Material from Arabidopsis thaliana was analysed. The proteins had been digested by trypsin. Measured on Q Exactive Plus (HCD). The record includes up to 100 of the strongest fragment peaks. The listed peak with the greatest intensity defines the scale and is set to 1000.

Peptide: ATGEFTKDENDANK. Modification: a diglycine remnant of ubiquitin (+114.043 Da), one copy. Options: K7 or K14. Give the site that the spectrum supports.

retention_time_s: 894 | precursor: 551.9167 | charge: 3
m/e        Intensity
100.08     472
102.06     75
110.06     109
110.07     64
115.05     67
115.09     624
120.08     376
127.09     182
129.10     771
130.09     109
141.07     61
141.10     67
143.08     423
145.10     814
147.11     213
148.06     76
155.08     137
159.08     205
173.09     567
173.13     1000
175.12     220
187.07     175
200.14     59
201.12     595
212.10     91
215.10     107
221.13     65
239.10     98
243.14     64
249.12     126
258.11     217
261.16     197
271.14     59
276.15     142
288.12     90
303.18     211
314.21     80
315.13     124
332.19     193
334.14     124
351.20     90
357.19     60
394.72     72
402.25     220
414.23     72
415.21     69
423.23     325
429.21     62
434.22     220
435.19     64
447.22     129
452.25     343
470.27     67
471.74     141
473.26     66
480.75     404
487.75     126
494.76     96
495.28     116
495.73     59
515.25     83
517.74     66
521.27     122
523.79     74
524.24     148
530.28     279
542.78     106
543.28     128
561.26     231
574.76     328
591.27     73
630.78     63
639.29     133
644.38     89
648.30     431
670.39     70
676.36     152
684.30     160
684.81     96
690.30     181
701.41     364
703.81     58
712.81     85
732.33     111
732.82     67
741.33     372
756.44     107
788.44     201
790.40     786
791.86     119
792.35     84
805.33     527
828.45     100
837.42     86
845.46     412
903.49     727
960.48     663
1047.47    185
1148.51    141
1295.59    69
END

The site is K7: ATGEFTK[GG]DENDANK. Ion(s) y1 at 147.11, y3 at 332.19 and y7 at 805.33: match for K7, no match for K14.

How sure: very high
Identified fragments:
102.06  imm. E
120.08  imm. F
129.10  y1-H2O
130.09  y1-NH3
145.10  a2
147.11  y1
155.08  b2-H2O
173.09  b2
212.10  b3-H2O
243.14  y2-H2O
261.16  y2
288.12  int TGE
332.19  y3
334.14  int GEF
429.21  y4-H2O
435.19  int TGEF
447.22  y4
524.24  y8^2
561.26  y5
574.76  y9^2
639.29  y10-H2O^2
648.30  y10^2
690.30  y6
703.81  y11-H2O^2
712.81  y11^2
732.33  y12-H2O^2
732.82  y12-NH3^2
741.33  y12^2
791.86  y13^2
805.33  y7
1047.47  y8
1148.51  y9
1295.59  y10